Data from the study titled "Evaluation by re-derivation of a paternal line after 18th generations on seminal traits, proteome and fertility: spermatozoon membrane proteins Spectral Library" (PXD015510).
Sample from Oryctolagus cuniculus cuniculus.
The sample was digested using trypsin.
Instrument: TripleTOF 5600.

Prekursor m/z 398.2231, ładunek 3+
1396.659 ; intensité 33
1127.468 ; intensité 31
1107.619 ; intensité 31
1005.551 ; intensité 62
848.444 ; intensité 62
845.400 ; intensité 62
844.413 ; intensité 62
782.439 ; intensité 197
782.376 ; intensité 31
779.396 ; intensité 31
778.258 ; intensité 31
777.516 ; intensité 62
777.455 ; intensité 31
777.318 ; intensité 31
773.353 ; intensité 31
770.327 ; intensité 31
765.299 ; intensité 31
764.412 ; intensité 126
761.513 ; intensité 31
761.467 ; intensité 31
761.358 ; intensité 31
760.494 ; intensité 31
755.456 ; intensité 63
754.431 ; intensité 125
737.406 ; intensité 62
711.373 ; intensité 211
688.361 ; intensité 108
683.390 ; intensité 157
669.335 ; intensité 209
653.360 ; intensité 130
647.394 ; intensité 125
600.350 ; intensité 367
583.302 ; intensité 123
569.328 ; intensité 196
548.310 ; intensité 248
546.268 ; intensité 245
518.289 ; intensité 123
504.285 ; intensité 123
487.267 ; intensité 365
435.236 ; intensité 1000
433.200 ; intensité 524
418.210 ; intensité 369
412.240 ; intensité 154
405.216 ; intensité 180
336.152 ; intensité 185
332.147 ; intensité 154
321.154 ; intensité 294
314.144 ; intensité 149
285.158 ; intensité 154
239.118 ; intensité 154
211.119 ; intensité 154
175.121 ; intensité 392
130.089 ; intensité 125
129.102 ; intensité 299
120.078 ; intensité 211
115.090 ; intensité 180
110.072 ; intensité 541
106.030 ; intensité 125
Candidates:
* THGHIVIPYR [0.95]
Formula: C55H85N17O13
Theoretical neutral mass: 1191.6513 Da
Precursor mass error: -3.2 ppm
Matched intensity: 45%
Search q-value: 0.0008
Measured neutral mass: 1191.647 Da
Order not shown by the fragments: T1-H2, G3-H4, P8-Y9
Peak identities:
* 110.072 = Imm-H
* 175.121 = y1
* 211.119 = a2
* 239.118 = b2
* 321.154 = y2-NH3
* 418.210 = y3-NH3
* 433.200 = b4
* 435.236 = y3
* 518.289 = a5
* 546.268 = b5
* 548.310 = y4
* 647.394 = y5
* 760.494 = y6